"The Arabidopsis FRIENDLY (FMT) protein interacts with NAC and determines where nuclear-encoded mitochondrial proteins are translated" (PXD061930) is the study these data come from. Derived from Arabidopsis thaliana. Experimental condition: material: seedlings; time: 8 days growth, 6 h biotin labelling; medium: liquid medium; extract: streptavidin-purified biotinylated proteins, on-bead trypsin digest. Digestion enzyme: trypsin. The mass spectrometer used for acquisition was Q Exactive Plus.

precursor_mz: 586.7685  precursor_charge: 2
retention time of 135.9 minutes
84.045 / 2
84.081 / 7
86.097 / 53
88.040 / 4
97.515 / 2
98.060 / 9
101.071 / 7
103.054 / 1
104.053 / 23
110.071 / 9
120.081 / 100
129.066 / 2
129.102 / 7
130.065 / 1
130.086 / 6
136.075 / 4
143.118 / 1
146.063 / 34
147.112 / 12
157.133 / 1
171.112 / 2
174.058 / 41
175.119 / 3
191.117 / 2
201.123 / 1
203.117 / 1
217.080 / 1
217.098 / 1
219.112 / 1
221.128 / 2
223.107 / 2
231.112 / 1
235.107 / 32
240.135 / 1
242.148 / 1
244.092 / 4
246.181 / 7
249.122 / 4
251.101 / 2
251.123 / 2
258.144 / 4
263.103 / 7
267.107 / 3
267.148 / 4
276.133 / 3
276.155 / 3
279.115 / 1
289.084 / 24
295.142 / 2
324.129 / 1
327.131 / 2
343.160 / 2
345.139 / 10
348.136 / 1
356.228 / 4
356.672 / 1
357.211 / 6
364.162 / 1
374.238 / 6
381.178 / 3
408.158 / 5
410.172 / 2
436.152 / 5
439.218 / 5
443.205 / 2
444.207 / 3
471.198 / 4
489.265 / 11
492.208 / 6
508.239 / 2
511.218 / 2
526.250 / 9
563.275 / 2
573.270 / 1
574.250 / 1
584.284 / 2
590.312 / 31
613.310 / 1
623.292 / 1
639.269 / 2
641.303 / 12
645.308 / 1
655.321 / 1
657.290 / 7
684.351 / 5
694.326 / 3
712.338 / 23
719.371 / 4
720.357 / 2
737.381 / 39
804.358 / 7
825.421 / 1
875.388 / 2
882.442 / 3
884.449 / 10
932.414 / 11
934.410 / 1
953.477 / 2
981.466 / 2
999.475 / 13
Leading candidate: (ac)-MDFFTDQVK (confident, 99%)
Modifications: acetylation on the N-terminus; Chemical formula: C53H77N11O17S; Share of listed intensity explained: 68%; Bond coverage: 8 of 8; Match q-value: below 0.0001; Precursor neutral mass: 1171.522 Da
Peaks accounted for: 147.112 [y1], 246.181 [y2], 374.238 [y3], 489.265 [y4], 590.312 [y5], 737.381 [y6], 884.449 [y7], 999.475 [y8], 174.058 [b1], 289.084 [b2], 436.152 [b3], 129.102 [y1-H2O], 130.086 [y1-NH3], 356.228 [y3-H2O], 357.211 [y3-NH3], 719.371 [y6-H2O], 720.357 [y6-NH3], 981.466 [y8-H2O], 146.063 [a1], 408.158 [a3], 217.080 [internal-TD], 221.128 [internal-FT-CO], 231.112 [internal-FT-H2O], 235.107 [internal-DF-CO], 244.092 [internal-DQ], 249.122 [internal-FT], 263.103 [internal-DF], 267.148 [internal-FF-CO], 295.142 [internal-FF], 327.131 [internal-TDQ-H2O], 343.160 [internal-DQV], 345.139 [internal-TDQ], 410.172 [internal-DFF], 444.207 [internal-TDQV], 492.208 [internal-FTDQ], 511.218 [internal-DFFT], 84.045 [imm. Q-NH3], 84.081 [imm. K-NH3], 88.040 [imm. D], 101.071 [imm. Q], 104.053 [imm. M], 120.081 [imm. F]